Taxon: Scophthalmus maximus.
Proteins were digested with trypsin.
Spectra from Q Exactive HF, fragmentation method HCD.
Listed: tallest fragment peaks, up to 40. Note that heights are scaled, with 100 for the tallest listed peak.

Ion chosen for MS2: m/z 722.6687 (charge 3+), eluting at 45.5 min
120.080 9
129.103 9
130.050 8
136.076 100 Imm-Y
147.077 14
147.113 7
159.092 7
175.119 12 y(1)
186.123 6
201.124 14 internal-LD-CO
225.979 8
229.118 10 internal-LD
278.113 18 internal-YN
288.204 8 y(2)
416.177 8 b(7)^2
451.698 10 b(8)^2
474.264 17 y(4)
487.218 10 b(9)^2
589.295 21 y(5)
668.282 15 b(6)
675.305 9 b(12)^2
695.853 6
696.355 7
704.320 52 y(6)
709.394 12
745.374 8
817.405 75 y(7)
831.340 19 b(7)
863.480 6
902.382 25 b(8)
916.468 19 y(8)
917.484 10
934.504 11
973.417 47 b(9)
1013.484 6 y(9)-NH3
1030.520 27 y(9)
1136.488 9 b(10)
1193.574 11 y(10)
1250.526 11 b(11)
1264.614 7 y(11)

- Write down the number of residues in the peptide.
  Its length is 19 residues.

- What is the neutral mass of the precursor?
  The value is 2164.984 Da, the product of (m/z − 1.00728) and 3.

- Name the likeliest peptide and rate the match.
  - MHGVDQYAAYNVLDDGELR	0.99

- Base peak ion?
  The ion at m/z 136.076 is Imm-Y, corresponding to the immonium ion of tyrosine.

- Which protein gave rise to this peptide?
  Glutaredoxin-related protein 5, mitochondrial (glrx5, A0A8D3ECC8), residues 123 to 141; it is shared, with other genes numbering 2.